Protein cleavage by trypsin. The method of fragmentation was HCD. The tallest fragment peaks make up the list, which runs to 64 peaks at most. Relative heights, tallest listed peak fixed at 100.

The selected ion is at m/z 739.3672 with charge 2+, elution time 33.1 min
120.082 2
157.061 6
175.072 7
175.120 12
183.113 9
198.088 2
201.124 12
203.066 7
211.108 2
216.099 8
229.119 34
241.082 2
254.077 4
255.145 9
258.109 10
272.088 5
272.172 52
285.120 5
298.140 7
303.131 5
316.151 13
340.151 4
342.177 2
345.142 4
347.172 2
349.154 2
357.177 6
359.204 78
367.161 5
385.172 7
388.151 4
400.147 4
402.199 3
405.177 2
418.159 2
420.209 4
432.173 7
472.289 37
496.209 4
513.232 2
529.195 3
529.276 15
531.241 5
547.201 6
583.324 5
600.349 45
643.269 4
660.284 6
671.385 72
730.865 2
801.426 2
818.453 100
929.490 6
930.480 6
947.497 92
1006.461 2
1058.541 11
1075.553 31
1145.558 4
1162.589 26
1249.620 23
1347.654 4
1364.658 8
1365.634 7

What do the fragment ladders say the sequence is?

The uncharged mass of the precursor at m/z 739.3672 (2+) is 1476.720 Da.

Here is the y series, read from the C-terminus and starting from water plus a proton (19.018):
y1 175.120: +156.102 = R
y2 272.172: +97.052 = P
y3 359.204: +87.032 = S
y4 472.289: +113.085 = L/I
y5 600.349: +128.060 = Q
y6 671.385: +71.036 = A
y7 818.453: +147.068 = F
y8 947.497: +129.044 = E
y9 1075.553: +128.056 = Q
y10 1162.589: +87.036 = S
y11 1249.620: +87.031 = S
y12 1364.658: +115.038 = a mass that would fit D
Gap between the last y ion and the whole peptide (MH+): 113.07 = L/I

Reading from the N-terminal end, the b series starts at a proton (1.007):
b2 229.119: +228.112 = a gap, perhaps D + L/I, or E + V, or M + P
b3 316.151: +87.032 = S
b5 531.241: +215.090 = a gap, perhaps N + T, or Q + S
b6 660.284: +129.043 = E

These singly charged ions give only part of the sequence: L(115.038 Da)SSQEFAQLSPR. L stands for leucine or isoleucine, which have the same mass.

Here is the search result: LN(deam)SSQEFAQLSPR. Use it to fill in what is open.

115.038 = N(deam) (calculated 115.027)
The peptide's calculated mass is 1476.721 Da.

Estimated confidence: 0.99
Labelled peaks: 175.120 y1 | 272.172 y2 | 359.204 y3 | 472.289 y4 | 600.349 y5 | 671.385 y6 | 818.453 y7 | 947.497 y8 | 1075.553 y9 | 1162.589 y10 | 1249.620 y11 | 1364.658 y12 | 229.119 b2 | 316.151 b3 | 531.241 b5 | 660.284 b6 | 255.145 y2-NH3 | 342.177 y3-NH3 | 583.324 y5-NH3 | 801.426 y7-NH3 | 929.490 y8-H2O | 529.276 y9-H2O^2 | 1145.558 y10-NH3 | 211.108 b2-H2O | 298.140 b3-H2O | 385.172 b4-H2O | 513.232 b5-H2O | 201.124 a2 | 157.061 internal SS-H2O | 175.072 internal SS | 198.088 internal SQ-H2O | 203.066 internal N(deam)S | 216.099 internal SQ | 258.109 internal QE | 285.120 internal SSQ-H2O | 303.131 internal SSQ | 345.142 internal SQE | 347.172 internal FAQ | 405.177 internal QEF | 418.159 internal N(deam)SSQ | 432.173 internal SSQE | 120.082 immonium F